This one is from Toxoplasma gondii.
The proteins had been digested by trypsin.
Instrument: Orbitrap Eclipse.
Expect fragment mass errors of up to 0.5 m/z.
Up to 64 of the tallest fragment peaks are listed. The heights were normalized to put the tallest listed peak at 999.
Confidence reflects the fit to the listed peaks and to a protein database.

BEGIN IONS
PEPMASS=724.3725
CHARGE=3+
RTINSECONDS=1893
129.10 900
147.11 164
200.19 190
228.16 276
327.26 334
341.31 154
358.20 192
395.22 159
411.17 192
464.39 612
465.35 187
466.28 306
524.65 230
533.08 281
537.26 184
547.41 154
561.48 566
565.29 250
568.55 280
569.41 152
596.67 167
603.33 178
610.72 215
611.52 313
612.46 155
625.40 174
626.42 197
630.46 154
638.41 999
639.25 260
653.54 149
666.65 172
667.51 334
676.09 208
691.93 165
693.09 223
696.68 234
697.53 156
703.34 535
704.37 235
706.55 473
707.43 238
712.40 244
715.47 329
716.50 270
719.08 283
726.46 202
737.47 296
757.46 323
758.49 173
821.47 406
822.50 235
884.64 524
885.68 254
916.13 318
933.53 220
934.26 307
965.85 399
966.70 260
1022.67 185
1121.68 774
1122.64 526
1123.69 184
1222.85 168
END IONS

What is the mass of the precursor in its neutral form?
2170.096 Da, which is the difference m/z − 1.00728 multiplied by 3.

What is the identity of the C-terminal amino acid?
The residue is lysine (K).

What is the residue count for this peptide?
Residue count: 19.

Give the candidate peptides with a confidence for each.
KIVLEQTHDANTPITDTM(ox)K
Confidence: near certain
Close rivals: none found

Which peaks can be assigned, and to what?
y1+ 147.11, y3+ 395.22, y7+ 821.47, y7++ 411.17, y16++ 916.13, y17++ 965.85, b3+ 341.31, b9++ 533.08, b10++ 568.55, b11++ 625.40, y1-H2O+ 129.10, b5-H2O+ 565.29, b13-H2O++ 715.47, y5+ or y11++ 611.52, y7+ isotope 822.50

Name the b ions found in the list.
b3, b9, b10 and b11.

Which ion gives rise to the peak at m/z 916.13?
Assignment for m/z 916.13: y16++, i.e. the last 16 residues (LEQTHDANTPITDTMK), charge 2+.

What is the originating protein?
Superoxide dismutase [Fe] (SOD2, A0A125YNW0), residues 221 to 239.

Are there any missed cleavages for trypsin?
Cleavage was missed after K1, for a total of 1.